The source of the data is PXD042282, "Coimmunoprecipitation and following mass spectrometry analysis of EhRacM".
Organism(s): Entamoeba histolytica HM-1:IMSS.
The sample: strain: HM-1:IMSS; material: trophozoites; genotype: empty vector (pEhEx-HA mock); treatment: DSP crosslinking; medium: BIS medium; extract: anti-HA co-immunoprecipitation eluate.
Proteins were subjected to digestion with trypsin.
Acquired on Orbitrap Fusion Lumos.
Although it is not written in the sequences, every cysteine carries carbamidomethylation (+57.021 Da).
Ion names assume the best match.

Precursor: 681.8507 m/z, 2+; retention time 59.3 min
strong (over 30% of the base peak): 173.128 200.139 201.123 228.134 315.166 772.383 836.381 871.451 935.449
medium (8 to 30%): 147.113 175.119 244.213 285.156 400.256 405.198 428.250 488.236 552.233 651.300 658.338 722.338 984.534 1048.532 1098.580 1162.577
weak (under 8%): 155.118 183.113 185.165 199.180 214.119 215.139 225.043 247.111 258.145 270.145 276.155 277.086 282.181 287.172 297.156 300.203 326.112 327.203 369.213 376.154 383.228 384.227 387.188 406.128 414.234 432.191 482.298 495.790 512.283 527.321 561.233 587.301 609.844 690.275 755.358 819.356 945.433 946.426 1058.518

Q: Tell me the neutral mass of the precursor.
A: 1361.687 Da, found by subtracting 1.00728 from the m/z and multiplying the difference by 2.

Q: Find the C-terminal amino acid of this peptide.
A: Lysine (K).

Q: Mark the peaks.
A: 147.113 y1 +K, 276.155 y2 +E, 405.198 y3 +E, 552.233 y4 +M[Oxidation], 651.300 y5 +V, 722.338 y6 +A, 836.381 y7 +N, 935.449 y8 +V, 1048.532 y9 +I, 1162.577 y10 +N, 201.123 b2 +SL, 315.166 b3 +N, 428.250 b4 +I, 527.321 b5 +V, 258.145 y2-H2O, 387.188 y3-H2O, 488.236 y4-CH4SO, 587.301 y5-CH4SO, 658.338 y6-CH4SO, 772.383 y7-CH4SO, 819.356 y7-NH3, 871.451 y8-CH4SO, 984.534 y9-CH4SO, 1098.580 y10-CH4SO, 183.113 b2-H2O, 297.156 b3-H2O, 173.128 a2, 287.172 a3, 400.256 a4, 200.139 internal LN-CO, 214.119 internal VN, 228.134 internal LN, 247.111 internal VM[Oxidation], 277.086 internal M[Oxidation]E, 285.156 internal VNA, 327.203 internal NIV, 376.154 internal VM[Oxidation]E, 384.227 internal VNAV, 406.128 internal M[Oxidation]EE, 432.191 internal NAVM[Oxidation]

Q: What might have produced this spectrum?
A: SLNIVNAVM[Oxidation]EEK, almost certain